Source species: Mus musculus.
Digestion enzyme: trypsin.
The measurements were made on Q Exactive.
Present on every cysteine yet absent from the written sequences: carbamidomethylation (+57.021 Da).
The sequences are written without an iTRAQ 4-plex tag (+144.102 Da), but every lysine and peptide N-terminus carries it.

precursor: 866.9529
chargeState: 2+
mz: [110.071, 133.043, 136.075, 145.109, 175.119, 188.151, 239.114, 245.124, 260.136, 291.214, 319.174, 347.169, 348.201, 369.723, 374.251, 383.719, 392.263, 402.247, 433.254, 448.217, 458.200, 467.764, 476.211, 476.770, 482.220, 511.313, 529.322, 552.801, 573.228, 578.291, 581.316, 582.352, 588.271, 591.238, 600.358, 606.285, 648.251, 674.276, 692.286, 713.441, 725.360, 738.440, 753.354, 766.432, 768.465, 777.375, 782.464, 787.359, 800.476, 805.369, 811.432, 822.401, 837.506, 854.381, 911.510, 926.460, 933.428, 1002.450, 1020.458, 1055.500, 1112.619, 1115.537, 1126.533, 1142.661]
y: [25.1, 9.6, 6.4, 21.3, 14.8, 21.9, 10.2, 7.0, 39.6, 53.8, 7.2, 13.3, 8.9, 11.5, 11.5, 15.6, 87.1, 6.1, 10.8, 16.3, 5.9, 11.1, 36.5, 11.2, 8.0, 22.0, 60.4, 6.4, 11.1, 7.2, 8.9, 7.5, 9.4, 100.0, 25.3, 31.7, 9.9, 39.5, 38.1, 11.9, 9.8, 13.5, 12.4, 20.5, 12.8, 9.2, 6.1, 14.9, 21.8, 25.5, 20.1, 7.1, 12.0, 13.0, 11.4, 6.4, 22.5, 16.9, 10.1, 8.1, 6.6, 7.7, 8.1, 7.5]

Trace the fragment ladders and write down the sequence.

The precursor ion (m/z 866.9529, charge 2+) has a neutral mass of 1731.891 Da.

The y ladder begins at 19.018 (water plus a proton) and is read from the C-terminus:
y1 291.214: +272.196 = K(+144.10)
y2 392.263: +101.049 = T
y3 529.322: +137.059 = H
y4 600.358: +71.036 = A
y5 713.441: +113.083 = L/I
y6 800.476: +87.035 = S
y(n) 1142.661: +342.185 = a gap that could be R + W
The last y ion falls 590.24 short of MH+, which corresponds to a gap, left open

Stepping through the b ions from the N-terminus, beginning from a proton (1.007):
b1 260.136: +259.129 = D with the terminal +144.10
b2 347.169: +87.033 = S
b3 476.211: +129.042 = E
b4 591.238: +115.027 = D
b5 692.286: +101.048 = T
b6 805.369: +113.083 = L/I
b7 933.428: +128.059 = Q
b8 1020.458: +87.030 = S

Spectrum assigned to DSEDTLQSLAHTK (calc. 1731.888 Da). The steps do not tell L from I, so the letters chosen there are not shown by the ladders.

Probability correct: 99%
Assigned peaks: 591.238 [b4] | 392.263 [y2] | 529.322 [y3] | 291.214 [y1] | 260.136 [b1] | 674.276 [b5-H2O] | 692.286 [b5] | 476.211 [b3] | 805.369 [b6] | 600.358 [y4] | 110.071 [imm H] | 933.428 [b7] | 511.313 [y3-H2O] | 800.476 [y6] | 145.109 [intact tag] | 1002.450 [b8-H2O] | 448.217 [a3] | 787.359 [b6-H2O] | 347.169 [b2] | 713.441 [y5] | 374.251 [y2-H2O] | 911.510 [y7-NH3] | 573.228 [b4-H2O] | 239.114 [int. HT] | 1020.458 [b8] | 777.375 [a6] | 1115.537 [b9-H2O] | 1142.661 [y9] | 582.352 [y4-H2O] | 319.174 [a2] | 782.464 [y6-H2O] | 458.200 [b3-H2O]